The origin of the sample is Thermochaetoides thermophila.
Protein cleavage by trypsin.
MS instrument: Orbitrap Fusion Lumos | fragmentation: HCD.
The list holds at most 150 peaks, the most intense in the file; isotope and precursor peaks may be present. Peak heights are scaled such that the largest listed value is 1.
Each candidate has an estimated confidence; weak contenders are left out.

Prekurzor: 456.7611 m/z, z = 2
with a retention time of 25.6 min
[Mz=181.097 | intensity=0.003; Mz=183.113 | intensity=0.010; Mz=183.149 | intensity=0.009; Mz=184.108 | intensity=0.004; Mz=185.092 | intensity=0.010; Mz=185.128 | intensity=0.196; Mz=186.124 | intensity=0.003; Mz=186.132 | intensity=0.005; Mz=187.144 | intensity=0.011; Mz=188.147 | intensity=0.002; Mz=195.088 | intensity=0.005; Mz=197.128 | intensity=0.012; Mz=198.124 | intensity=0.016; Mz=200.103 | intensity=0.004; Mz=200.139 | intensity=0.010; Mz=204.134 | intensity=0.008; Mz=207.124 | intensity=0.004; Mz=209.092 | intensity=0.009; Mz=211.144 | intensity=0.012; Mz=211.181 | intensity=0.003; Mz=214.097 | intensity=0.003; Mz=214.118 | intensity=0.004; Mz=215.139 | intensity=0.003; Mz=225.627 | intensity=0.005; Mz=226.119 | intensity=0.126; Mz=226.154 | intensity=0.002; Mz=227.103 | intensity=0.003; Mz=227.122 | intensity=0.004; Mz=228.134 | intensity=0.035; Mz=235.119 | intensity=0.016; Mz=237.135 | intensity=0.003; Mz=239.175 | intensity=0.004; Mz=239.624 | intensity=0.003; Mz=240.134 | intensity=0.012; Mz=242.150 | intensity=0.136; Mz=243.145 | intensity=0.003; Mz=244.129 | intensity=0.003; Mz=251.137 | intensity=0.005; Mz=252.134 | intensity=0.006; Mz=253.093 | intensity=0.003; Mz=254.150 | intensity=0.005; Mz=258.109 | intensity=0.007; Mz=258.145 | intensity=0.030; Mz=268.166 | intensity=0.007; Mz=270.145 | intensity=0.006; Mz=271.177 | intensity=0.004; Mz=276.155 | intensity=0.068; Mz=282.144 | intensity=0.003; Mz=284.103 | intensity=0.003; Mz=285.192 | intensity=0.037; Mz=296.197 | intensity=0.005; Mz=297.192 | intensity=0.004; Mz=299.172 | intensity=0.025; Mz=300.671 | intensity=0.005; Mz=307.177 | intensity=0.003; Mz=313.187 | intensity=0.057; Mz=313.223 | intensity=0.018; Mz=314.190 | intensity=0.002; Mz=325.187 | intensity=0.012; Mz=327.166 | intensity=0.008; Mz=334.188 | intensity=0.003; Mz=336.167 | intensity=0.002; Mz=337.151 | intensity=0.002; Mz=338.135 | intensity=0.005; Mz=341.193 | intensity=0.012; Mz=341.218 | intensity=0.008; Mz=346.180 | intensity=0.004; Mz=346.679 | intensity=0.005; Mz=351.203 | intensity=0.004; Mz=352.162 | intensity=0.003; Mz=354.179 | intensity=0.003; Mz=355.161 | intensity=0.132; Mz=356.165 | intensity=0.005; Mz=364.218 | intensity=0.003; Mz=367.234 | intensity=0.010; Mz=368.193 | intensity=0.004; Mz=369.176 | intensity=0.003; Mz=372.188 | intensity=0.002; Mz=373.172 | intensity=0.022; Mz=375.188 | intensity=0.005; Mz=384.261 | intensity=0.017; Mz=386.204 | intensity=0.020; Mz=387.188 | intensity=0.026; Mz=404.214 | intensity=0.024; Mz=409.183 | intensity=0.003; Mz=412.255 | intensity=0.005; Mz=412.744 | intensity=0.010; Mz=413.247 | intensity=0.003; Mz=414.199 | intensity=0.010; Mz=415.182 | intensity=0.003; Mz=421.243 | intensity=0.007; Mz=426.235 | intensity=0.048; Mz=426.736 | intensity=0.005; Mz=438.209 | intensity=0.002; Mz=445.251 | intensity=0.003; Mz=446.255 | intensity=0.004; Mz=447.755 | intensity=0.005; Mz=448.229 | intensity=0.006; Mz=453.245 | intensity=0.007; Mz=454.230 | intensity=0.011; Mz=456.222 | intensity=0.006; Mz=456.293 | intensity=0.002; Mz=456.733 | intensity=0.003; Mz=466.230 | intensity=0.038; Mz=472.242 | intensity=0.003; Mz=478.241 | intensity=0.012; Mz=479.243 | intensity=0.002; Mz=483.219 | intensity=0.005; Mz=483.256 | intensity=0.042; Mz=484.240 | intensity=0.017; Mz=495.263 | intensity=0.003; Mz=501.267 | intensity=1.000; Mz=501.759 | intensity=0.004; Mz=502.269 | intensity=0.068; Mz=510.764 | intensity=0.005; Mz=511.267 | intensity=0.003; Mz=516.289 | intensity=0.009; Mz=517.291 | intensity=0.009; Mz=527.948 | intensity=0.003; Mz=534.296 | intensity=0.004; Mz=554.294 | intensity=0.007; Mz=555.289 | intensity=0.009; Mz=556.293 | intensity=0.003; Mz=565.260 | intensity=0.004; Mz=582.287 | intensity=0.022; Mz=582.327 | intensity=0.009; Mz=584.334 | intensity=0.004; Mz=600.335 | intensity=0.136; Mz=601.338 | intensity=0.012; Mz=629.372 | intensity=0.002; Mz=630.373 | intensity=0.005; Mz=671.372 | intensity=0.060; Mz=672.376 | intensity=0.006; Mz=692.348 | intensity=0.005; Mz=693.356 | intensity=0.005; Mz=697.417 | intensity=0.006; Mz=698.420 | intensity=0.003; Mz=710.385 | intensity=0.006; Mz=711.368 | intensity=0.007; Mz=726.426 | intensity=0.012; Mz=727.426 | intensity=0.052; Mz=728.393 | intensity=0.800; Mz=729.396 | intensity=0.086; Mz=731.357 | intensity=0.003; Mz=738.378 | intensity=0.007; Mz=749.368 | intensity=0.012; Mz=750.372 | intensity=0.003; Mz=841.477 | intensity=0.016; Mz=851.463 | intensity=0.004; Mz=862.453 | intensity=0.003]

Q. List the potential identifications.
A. ALGAVPQEK - firm, 99%

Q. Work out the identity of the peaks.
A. 501.27: y4, 728.39: y7, 185.13: b2, 600.34: y5, 242.15: b3, 355.16: internal PQE, 226.12: internal PQ, 729.40: y7 isotope, 276.16: y2, 502.27: y4 isotope, 671.37: y6, 313.19: b4, 483.26: y4-H2O, 285.19: a4, 228.13: internal GAV, 258.15: y2-H2O, 387.19: y3-NH3, 404.21: y3, 386.20: y3-H2O, 484.24: y4-NH3, 384.26: a5, 198.12: internal PQ-CO, 841.48: y8, 325.19: internal VPQ, 601.34: y5 isotope, 197.13: internal VP, 454.23: internal VPQE, 582.33: y5-H2O, 341.22: internal LGAV, 711.37: y7-NH3, 421.24: y8++, 268.17: internal AVP, 258.11: internal QE, 672.38: y6 isotope, 710.39: y7-H2O, 447.76: p-H2O++, 300.67: y5++, 356.17: internal PQE isotope, 412.26: b5, 251.14: y4++, 186.13: b2 isotope, 227.12: internal PQ isotope, 314.19: b4 isotope, 337.15: internal PQE-H2O
Looks chimeric with: DKPHVNIGTIGHVDHGK/4 at m/z 456.74, with 204.13: y2, 244.13: b2, 341.19: y3, 456.22: y4, 478.24: b4, 555.29: y5, 692.35: y6, 749.37: y7, 862.45: y8